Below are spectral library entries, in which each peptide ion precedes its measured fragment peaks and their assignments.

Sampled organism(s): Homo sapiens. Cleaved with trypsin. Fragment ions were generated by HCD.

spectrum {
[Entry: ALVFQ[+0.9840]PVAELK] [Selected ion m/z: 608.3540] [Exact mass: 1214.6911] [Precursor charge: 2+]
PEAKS
120.08 : 16 (immonium F)
129.10 : 4 (y1-H2O)
147.11 : 5 (y1)
157.13 : 52 (a2)
169.13 : 5 (int(PV-CO))
175.12 : 3
185.09 : 5
185.13 : 77 (b2)
185.16 : 12 (int(LV-CO))
197.13 : 6 (int(PV))
201.09 : 3 (int(AE))
213.16 : 4 (int(LV))
219.08 : 3
219.15 : 21 (int(VF-CO))
233.16 : 9
239.17 : 5
247.14 : 15 (int(VF))
249.12 : 4 (int(FQ[+0.9840]-CO))
260.20 : 10 (y2)
261.16 : 4
268.17 : 7 (int(PVA))
272.17 : 7
277.12 : 9 (int(FQ[+0.9840]))
284.20 : 19 (b3)
314.17 : 3 (int(AEL))
318.18 : 5
328.70 : 6 (y6(2+))
348.15 : 3
371.23 : 4 (y3-H2O)
376.19 : 6 (int(VFQ[+0.9840]))
389.24 : 6 (y3)
397.21 : 19 (int(Q[+0.9840]PVA))
442.27 : 4
460.27 : 17 (y4)
482.30 : 3
501.30 : 11
501.80 : 12
508.24 : 3
510.29 : 8 (int(PVAEL))
526.25 : 4
544.28 : 4
559.34 : 4 (y5)
611.35 : 13
639.33 : 3
656.40 : 100 (y6)
673.31 : 9
704.42 : 4
712.40 : 7
755.47 : 3
767.43 : 19 (y7-H2O)
785.44 : 34 (y7)
787.43 : 4
817.50 : 4
818.50 : 5
825.48 : 6
826.49 : 6
904.54 : 8
932.51 : 83 (y8)
953.54 : 14
954.54 : 14
997.59 : 5
1001.59 : 8
1002.59 : 8
1031.57 : 34 (y9)
}
Certainty: 0.99